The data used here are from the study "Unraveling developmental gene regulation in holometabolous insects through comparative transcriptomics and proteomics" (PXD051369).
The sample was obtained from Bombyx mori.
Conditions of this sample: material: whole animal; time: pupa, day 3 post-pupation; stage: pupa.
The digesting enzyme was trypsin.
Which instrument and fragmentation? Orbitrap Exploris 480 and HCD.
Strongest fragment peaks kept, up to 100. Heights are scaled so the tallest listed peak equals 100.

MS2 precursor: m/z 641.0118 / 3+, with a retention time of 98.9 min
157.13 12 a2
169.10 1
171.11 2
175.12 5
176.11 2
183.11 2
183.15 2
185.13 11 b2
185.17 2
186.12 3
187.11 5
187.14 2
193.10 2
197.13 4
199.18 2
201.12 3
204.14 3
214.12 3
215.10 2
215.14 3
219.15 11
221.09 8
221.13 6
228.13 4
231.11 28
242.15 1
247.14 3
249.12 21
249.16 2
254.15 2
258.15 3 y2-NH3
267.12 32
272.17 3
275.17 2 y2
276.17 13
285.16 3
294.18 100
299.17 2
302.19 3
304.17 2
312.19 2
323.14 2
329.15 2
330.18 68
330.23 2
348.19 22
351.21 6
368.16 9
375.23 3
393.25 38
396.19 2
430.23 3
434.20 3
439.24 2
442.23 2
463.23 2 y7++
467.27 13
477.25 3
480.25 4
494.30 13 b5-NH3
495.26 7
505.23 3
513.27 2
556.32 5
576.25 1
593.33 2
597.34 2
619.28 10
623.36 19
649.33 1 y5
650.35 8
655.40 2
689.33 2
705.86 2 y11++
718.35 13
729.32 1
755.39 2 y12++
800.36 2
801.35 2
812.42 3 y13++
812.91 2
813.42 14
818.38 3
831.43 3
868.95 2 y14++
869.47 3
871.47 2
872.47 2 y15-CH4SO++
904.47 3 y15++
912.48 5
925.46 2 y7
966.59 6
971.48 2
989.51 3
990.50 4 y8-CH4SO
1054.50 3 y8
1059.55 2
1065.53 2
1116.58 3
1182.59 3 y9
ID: IALNVDLKEFENM[+15.9949]IQK - 90%
Modified residues: oxidation on M13; Formula: C85H141N21O27S; Precursor error: +5.7 ppm; Share of listed intensity explained: 10%; Bond coverage: 10 of 15; Residues the ladder does not order: D6-L7, F10-E11, N12-I14, Q15-K16
Likely co-fragmented peptide: QFNDALELGTIVNASGDR (3+, m/z 640.65): y1 = 175.12 | y4 = 434.20 | b5 = 576.25 | b6 = 689.33 | y7 = 718.35 | b7 = 818.38 | y10 = 989.51